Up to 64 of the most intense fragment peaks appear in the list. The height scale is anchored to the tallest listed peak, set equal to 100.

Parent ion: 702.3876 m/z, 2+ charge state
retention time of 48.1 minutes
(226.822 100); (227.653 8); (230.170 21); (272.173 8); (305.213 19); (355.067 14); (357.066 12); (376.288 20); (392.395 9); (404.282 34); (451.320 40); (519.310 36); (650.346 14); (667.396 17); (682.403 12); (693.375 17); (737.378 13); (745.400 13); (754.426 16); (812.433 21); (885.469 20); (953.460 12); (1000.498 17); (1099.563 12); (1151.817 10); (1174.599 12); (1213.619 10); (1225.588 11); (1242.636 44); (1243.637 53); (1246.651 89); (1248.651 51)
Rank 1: (tmtpro)-VDMSSEK(tmtpro), high, 99%
Formula: C47[13C]14H104N10[15N]4O20S; Calculated mass: 1402.7623 Da; Mass error: -1.2 ppm; Intensity explained: 35%; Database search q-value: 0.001; Source protein: Uncharacterized protein (Bd2803, Q6MJH4); Precursor neutral mass: 1402.761 Da
Annotated peaks: 451.32 [y1]; 519.31 [b2]; 404.28 [b1]; 885.47 [y5]; 376.29 [a1]; 305.21 [cleaved tag]; 693.38 [precursor-H2O++]; 1000.50 [y6]; 667.40 [y3]; 754.43 [y4]; 650.35 [b3]; 737.38 [b4]; 953.46 [b6]

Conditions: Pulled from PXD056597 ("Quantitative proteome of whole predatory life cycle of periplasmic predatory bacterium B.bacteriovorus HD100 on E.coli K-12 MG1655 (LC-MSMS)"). Organism: Bdellovibrio bacteriovorus HD100. Digested with trypsin. These spectra were measured on Orbitrap Fusion Lumos.